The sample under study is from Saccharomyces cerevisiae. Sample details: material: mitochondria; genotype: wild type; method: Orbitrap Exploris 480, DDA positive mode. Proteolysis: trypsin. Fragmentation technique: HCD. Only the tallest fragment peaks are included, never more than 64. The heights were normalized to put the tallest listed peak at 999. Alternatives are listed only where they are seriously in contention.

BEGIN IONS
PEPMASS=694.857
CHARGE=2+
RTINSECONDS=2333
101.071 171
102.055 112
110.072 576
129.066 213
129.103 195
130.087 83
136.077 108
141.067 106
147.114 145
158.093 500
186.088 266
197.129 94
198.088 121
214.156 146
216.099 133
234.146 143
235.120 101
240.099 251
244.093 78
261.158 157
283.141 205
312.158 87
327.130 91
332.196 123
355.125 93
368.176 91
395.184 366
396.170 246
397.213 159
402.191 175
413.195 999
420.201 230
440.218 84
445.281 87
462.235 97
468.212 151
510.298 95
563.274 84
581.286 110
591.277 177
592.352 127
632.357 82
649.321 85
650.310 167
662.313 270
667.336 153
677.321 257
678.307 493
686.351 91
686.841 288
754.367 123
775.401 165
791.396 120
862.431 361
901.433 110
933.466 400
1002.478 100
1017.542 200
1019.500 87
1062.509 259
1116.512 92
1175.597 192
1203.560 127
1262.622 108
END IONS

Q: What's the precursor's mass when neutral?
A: The expression (m/z − 1.00728) × 2 evaluates to 1387.699 Da.

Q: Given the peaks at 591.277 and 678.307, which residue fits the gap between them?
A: Between the peaks lies a gap of 87.030, matching serine (S), for which the residue mass is 87.032.

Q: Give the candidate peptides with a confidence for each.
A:
#1 QLQDLLSSENNK	confident

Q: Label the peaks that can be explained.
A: [(101.07, "a1"), (102.06, "immonium E"), (129.10, "y1-H2O"), (130.09, "y1-NH3"), (147.11, "y1"), (214.16, "a2"), (261.16, "y2"), (468.21, "b4-NH3"), (591.28, "y5"), (678.31, "y6"), (686.35, "precursor-NH3++"), (791.40, "y7"), (1002.48, "y9-NH3"), (1019.50, "y9")]
Likely interfering peptide: NASNTFEDIYSK (2+, m/z 694.82): b2 186.09, y2 234.15, y3 397.21, y4 510.30, y6 754.37, y7 901.43, y10 1203.56